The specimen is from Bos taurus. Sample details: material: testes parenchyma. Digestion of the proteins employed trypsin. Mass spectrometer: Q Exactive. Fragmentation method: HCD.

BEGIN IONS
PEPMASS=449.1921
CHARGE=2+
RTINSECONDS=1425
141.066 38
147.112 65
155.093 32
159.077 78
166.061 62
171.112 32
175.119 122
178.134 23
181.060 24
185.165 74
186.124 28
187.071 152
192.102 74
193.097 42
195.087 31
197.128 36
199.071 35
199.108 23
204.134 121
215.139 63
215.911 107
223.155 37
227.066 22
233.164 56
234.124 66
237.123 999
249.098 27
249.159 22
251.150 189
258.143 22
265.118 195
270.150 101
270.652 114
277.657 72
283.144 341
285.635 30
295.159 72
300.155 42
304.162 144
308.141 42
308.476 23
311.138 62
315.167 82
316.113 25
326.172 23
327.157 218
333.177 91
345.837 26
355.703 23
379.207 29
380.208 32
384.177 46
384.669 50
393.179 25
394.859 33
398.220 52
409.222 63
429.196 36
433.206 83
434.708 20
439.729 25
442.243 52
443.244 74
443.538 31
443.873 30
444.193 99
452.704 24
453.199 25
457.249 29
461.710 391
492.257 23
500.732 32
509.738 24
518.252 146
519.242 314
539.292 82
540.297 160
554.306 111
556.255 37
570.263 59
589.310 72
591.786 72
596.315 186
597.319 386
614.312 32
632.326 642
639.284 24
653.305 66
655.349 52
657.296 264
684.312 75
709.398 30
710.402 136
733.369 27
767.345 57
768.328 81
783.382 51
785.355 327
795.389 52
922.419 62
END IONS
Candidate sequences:
1. EDPM[Oxidation]SFR - very likely
Modified residues: oxidation on M4
Chemical formula: C37H56N10O14S
Theoretical neutral mass: 896.3698 Da
Precursor error: -0.2 ppm
Cleavages seen: 5 of 6
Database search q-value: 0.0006
Source protein: Protein transport protein Sec23B (SEC23B, Q3SZN2)
Protein's organism: Bos taurus
Observed mass: 896.370 Da
Residues whose order the peaks leave open: S5-F6
Explained peaks: [(175.119, "y1"), (227.066, "b2-H2O"), (295.159, "y5-CH4SO++"), (327.157, "y5++"), (384.669, "y6++"), (409.222, "y3"), (492.257, "y4-CH4SO"), (556.255, "y4"), (589.310, "y5-CH4SO"), (653.305, "y5"), (768.328, "y6")]
Probable co-eluting peptide: YFLHQSHEER/3 at m/z 449.21, with y2 304.162, b2 311.138, y3 433.206, y4 570.263, y5 657.296, y6 785.355, y7 922.419